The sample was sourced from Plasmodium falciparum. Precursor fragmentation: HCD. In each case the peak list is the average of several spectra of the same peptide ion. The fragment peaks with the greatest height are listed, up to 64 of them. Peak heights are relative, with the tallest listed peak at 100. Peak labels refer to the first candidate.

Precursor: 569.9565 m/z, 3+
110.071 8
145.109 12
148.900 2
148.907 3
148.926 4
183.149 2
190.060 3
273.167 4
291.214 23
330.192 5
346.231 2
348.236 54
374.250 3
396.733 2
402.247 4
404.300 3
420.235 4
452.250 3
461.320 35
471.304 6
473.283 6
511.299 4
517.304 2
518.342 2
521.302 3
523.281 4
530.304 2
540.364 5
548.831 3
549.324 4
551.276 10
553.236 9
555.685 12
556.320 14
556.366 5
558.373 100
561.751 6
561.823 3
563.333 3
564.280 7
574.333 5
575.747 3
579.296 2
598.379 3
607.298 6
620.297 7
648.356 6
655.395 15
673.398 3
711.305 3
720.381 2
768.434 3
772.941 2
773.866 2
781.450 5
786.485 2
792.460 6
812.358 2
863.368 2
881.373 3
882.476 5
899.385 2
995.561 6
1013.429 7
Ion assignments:
ion	m/z
y1	291.214
y2	348.236
y3	461.320
y4	558.373
y9^2	579.296
b1	273.167
b2	420.235
b3	551.276
b4	711.305
b5	812.358
b6	899.385
b7	1013.429
b8^2	575.747
y4-H2O	540.364
b6-H2O	881.373
a3	523.281
prec-NH3^3	564.280
immonium H	110.071
tag ion	145.109
Assignment: [iTRAQ4plex]-QFMC[Carbamidomethyl]TSNHPLGK[iTRAQ4plex] - secure
Modified residues: an iTRAQ 4-plex tag on the N-terminus, carbamidomethylation on C4 and an iTRAQ 4-plex tag on K12
Molecular formula: C68[13C]6H118N20[15N]2O20S2
Share of listed intensity explained: 59%
Bonds covered: 11 of 11
Order not fixed by the main ion series: none